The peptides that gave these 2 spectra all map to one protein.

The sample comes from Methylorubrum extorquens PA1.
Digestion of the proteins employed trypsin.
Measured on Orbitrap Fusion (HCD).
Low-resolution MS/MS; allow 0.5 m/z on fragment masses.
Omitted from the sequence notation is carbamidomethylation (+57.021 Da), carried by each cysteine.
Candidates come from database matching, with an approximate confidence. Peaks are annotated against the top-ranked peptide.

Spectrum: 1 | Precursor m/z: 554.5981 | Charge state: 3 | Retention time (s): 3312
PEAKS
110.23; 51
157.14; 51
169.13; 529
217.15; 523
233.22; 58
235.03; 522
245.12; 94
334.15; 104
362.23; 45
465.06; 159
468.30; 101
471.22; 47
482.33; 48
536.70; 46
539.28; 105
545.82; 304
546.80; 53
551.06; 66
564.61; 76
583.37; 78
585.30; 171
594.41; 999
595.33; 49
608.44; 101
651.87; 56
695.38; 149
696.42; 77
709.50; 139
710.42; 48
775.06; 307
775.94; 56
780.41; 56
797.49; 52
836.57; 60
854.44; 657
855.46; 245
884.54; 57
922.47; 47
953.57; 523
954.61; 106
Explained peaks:
482.33 → y3 +FCR
583.37 → y4 +T
797.49 → y6 +TI
854.44 → y7 +G
953.57 → y8 +V
545.82 → y9^2+ +H
594.41 → y10^2+ +P
651.87 → y11^2+ +D
775.06 → y13^2+ +MD
245.12 → b2 +IM
157.14 → y1-H2O
468.30 → y8-H2O^2+
585.30 → y10-H2O^2+
217.15 → a2
709.50 → y12^2+ or b6
110.23 → imm. H
855.46 → y7 isotope
954.61 → y8 isotope
Peptide candidates:
1) IMDDPHVGTITFCR - 99%

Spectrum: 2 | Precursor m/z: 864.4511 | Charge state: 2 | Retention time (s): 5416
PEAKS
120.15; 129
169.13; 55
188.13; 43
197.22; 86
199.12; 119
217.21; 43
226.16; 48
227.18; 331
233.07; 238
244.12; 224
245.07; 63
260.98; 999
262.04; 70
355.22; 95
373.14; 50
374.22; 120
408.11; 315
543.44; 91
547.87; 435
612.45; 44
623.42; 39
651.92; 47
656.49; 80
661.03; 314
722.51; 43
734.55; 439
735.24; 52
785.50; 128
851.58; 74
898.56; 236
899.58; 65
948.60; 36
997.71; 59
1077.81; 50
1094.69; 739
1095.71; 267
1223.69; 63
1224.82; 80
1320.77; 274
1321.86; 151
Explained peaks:
244.12 → y2 +PK
373.14 → y3 +E
543.44 → y5 +AV
656.49 → y6 +I
785.50 → y7 +E
898.56 → y8 +I
997.71 → y9 +V
1094.69 → y10 +P
547.87 → y10^2+
1223.69 → y11 +E
612.45 → y11^2+
1320.77 → y12 +P
661.03 → y12^2+
734.55 → y13^2+ +F
260.98 → b2 +ME
408.11 → b3 +F
226.16 → y2-H2O
227.18 → y2-NH3
355.22 → y3-H2O
1077.81 → y10-NH3
651.92 → y12-H2O^2+
233.07 → a2
120.15 → imm. F
899.58 → y8 isotope
1095.71 → y10 isotope
1321.86 → y12 isotope
Peptide candidates:
1) MEFPEPVIEIAVEPK - 99%

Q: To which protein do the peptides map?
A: Elongation factor G (fusA, A9W4P8).

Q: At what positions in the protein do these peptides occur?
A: IMDDPHVGTITFCR (316-329), MEFPEPVIEIAVEPK (401-415).

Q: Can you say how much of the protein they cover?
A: They cover 29 of 691 residues (4%).